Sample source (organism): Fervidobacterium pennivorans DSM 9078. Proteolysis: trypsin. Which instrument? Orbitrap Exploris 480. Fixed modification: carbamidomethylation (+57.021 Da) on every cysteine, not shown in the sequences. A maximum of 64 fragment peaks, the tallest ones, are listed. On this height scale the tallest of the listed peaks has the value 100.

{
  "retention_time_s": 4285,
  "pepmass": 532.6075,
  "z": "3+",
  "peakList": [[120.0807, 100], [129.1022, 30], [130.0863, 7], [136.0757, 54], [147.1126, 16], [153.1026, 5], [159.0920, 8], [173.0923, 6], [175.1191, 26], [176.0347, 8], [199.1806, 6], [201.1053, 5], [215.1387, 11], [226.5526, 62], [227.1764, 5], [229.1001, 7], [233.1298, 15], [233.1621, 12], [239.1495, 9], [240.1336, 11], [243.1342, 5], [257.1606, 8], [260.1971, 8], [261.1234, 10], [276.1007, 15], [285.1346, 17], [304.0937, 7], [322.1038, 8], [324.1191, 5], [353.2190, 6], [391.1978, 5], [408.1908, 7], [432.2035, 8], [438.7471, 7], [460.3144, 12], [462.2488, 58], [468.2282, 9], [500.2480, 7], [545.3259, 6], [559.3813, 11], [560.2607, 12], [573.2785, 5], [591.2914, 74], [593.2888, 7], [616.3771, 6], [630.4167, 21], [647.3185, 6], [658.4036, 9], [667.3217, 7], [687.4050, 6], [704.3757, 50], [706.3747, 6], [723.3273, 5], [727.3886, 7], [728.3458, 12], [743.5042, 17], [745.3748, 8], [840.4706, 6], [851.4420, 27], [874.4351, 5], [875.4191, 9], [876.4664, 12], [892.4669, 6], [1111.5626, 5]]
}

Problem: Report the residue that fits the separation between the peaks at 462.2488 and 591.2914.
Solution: A difference of 129.0426 is observed; it matches glutamate (E), residue mass 129.0426.

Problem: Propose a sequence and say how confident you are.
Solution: QKPMPYFLEGMVR
Confidence: 0.99
Runners-up: none in contention

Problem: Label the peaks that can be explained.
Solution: 120.08 b2-H2O++, 136.08 Y immonium, 175.12 y1+, 201.11 PM-CO internal, 215.14 LE-CO internal, 229.10 PM internal, 233.13 PY-CO internal, 239.15 b2-H2O+, 240.13 b2-NH3+, 243.13 LE internal, 257.16 b2+, 261.12 PY internal, 408.19 PYF internal, 462.25 y4+, 468.23 b4-NH3+, 573.28 y5-H2O+, 591.29 y5+, 704.38 y6+, 728.35 b6-NH3+, 745.37 b6+, 851.44 y7+, 874.44 b7-H2O+, 875.42 b7-NH3+, 1111.56 y9+